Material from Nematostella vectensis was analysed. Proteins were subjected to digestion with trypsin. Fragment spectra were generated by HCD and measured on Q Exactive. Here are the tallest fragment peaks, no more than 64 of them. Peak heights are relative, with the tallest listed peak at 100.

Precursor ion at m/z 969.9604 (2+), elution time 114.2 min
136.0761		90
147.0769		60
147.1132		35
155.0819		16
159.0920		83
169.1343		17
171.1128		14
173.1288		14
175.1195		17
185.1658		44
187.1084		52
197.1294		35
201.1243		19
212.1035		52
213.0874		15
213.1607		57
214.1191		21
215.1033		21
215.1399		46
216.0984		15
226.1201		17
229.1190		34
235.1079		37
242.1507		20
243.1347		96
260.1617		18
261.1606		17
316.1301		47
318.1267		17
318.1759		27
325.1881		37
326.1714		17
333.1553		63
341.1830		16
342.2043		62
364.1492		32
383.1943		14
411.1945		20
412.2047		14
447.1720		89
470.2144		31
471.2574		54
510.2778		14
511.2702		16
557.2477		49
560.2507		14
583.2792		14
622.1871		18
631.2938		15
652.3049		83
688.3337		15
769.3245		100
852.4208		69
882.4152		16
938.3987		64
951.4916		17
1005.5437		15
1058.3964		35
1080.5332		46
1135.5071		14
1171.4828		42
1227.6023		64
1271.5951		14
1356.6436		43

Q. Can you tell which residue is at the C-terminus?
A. Lysine, symbol K.

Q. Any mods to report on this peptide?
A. No modification to report.

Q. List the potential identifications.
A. DVDGPVEFEVSIGNYGNK
Confidence: 99%

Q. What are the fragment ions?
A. 147.1132 -> y1 | 318.1759 -> y3 | 652.3049 -> y6 | 852.4208 -> y8 | 951.4916 -> y9 | 1080.5332 -> y10 | 1227.6023 -> y11 | 1356.6436 -> y12 | 215.1033 -> b2 | 583.2792 -> b6 | 187.1084 -> a2 | 326.1714 -> internal PVE | 383.1943 -> internal GPVE | 136.0761 -> imm(Y)

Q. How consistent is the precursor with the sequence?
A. The calculated m/z comes out at 969.9576, for an error of +2.9 ppm.

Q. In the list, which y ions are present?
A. y1, y3, y6, y8, y9, y10, y11 and y12.